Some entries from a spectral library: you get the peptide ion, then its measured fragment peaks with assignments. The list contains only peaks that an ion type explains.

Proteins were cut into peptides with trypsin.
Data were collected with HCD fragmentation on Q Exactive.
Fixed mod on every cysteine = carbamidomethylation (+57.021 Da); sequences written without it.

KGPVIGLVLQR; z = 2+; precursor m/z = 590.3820
84.045;0.109 "imm. Q-NH3",84.081;0.577 "imm. K-NH3",86.097;1.000 "imm. L/I",101.071;0.131 "imm. Q"
175.119;0.345 "y1",186.123;0.101 "b2",254.149;0.105 "GPV internal",416.259;0.138 "y3"
497.823;0.146 "y9^2+",685.435;0.341 "y6",798.518;0.272 "y7",1051.662;0.270 "y10"
Confidence: 0.99

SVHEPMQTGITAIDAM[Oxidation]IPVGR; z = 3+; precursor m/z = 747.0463
175.119;0.205 "y1",229.118;0.127 "ID internal",232.140;0.180 "y2",428.261;1.000 "y4"
453.206;0.228 "b4",475.212;0.144 "b9-H2O^2+",484.217;0.125 "b9^2+",541.351;0.231 "y5"
582.280;0.285 "b11-H2O^2+",591.284;0.196 "b11^2+",617.797;0.172 "b12-H2O^2+",688.380;0.302 "y6"
695.424;0.135 "y7-CH4SO",759.419;0.388 "y7",809.359;0.175 "b7",874.444;0.975 "y8"
910.399;0.123 "b8",923.535;0.179 "y9-CH4SO",967.427;0.404 "b9",987.531;0.525 "y9"
1058.567;0.253 "y10",1080.515;0.291 "b10",1159.613;0.306 "y11",1252.603;0.159 "b12"
Confidence: 0.99

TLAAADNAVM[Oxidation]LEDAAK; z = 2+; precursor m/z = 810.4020
129.102;0.268 "y1-H2O",147.113;0.180 "y1",157.134;0.281 "LA-CO internal",185.129;0.223 "LA internal"
187.144;1.000 "a2",215.139;0.860 "b2",286.176;0.599 "b3",357.214;0.584 "b4"
533.262;0.206 "y5",632.298;0.373 "y12^2+",793.370;0.442 "y7",892.441;0.421 "y8"
963.477;0.278 "y9",1060.510;0.403 "y10-NH3",1077.522;0.276 "y10",1192.552;0.487 "y11"
1263.594;0.502 "y12",1334.628;0.241 "y13",1405.656;0.265 "y14"
Confidence: 0.99

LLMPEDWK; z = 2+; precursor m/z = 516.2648
84.081;0.055 "imm. K-NH3",86.097;1.000 "imm. L/I",104.053;0.160 "imm. M",129.102;0.081 "y1-H2O"
147.113;0.062 "y1",199.180;0.596 "a2",227.175;0.524 "b2",333.191;0.175 "y2"
337.660;0.082 "y5^2+",342.130;0.098 "PED internal",403.181;0.038 "y6^2+",448.217;0.073 "y3"
473.168;0.064 "MPED internal",528.207;0.043 "PEDW internal",674.313;0.529 "y5",805.353;0.338 "y6"
918.439;0.048 "y7"
Confidence: 0.99